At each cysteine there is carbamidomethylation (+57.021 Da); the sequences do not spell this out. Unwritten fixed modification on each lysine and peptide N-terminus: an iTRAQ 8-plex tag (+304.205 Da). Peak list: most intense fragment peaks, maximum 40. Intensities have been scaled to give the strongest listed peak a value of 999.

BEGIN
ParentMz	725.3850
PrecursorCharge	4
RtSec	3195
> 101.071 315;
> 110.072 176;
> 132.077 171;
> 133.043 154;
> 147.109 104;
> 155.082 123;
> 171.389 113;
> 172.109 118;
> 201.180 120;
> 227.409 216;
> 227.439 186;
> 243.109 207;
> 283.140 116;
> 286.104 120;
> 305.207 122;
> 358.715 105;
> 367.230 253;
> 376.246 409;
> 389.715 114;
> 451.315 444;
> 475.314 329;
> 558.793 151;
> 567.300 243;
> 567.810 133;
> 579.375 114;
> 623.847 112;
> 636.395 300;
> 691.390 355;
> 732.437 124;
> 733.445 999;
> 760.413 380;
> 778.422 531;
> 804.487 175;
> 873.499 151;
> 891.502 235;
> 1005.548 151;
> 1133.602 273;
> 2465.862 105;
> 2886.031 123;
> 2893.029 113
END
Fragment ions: y1 +K (451.315) | y2 +Q (579.375) | y3 +G (636.395) | y4 +P (733.445) | y4(2+) (367.230) | y5 +A (804.487) | b1 +A (376.246) | b2 +V (475.314) | b4 +TD (691.390) | b5 +S (778.422) | b6 +I (891.502) | b7 +N (1005.548) | b8 +Q (1133.602) | y4-NH3(2+) (358.715) | b5-H2O (760.413) | b6-H2O (873.499) | internal PG (155.082) | internal NQ (243.109) | internal PGQ (283.140) | immonium Q (101.071) | immonium C(cam) (133.043)
Top candidate: AVTDSINQLISMCTQQAPGQK
Assignment confidence: high
Not ruled out: none close
PTMs: only the fixed ones | Monoisotopic mass: 2897.5200 Da | Mass error: -3.2 ppm | Intensity explained: 70% | Bonds covered: 12 of 20 | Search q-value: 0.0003 | Precursor neutral mass: 2897.511 Da

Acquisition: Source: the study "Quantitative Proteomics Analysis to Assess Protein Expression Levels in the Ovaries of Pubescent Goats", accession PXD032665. Taxonomy: Capra hircus. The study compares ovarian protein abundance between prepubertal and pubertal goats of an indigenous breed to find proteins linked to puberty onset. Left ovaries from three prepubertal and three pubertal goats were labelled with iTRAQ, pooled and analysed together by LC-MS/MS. Sample details: strain: Anhui white goat; material: ovary; itraq mix: prepubertal and pubertal ovaries. Protease used: trypsin. Analysis was carried out on Q Exactive HF.